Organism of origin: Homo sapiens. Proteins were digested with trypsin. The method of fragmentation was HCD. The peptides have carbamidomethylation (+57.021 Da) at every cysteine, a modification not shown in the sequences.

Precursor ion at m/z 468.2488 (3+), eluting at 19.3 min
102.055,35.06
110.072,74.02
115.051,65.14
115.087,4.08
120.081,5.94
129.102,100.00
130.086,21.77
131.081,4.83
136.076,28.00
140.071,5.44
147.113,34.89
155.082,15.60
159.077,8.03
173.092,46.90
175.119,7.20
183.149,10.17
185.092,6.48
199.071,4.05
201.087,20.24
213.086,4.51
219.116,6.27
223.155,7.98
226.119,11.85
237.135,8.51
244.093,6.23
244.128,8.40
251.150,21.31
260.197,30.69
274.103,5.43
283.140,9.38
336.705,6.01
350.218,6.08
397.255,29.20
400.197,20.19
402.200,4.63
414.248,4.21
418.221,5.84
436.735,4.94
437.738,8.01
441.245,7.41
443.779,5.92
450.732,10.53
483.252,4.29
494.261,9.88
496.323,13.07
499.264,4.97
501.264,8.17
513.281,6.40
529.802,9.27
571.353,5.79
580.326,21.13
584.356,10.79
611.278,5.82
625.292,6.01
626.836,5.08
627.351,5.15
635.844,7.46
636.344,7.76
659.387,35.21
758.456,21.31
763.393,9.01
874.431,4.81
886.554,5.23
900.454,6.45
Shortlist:
#1 (carb)-AETGDKVYVHLK [99%]
Modified residues: carbamylation on the N-terminus | Calculated monoisotopic mass: 1401.7252 Da | Mass error: -0.5 ppm | Intensity explained: 70% | Bond coverage: 10 of 11 | Order not shown by the fragments: G4-D5
Fragment matches: 102.055 -> Imm-E, 110.072 -> Imm-H, 115.051 -> b1, 129.102 -> y1-H2O, 130.086 -> y1-NH3, 131.081 -> int(TG-CO), 136.076 -> Imm-Y, 147.113 -> y1, 159.077 -> int(TG), 223.155 -> int(HL-CO), 237.135 -> int(VH), 244.093 -> b2, 244.128 -> int(DK), 251.150 -> int(HL), 260.197 -> y2, 274.103 -> int(TGD), 350.218 -> int(VHL), 397.255 -> y3, 400.197 -> int(YVH), 402.200 -> int(TGDK), 443.779 -> y7++, 496.323 -> y4, 499.264 -> int(VYVH), 513.281 -> int(YVHL), 529.802 -> y9++, 580.326 -> y10++, 635.844 -> y11-H2O++, 636.344 -> y11-H2O++ isotope, 659.387 -> y5, 758.456 -> y6, 886.554 -> y7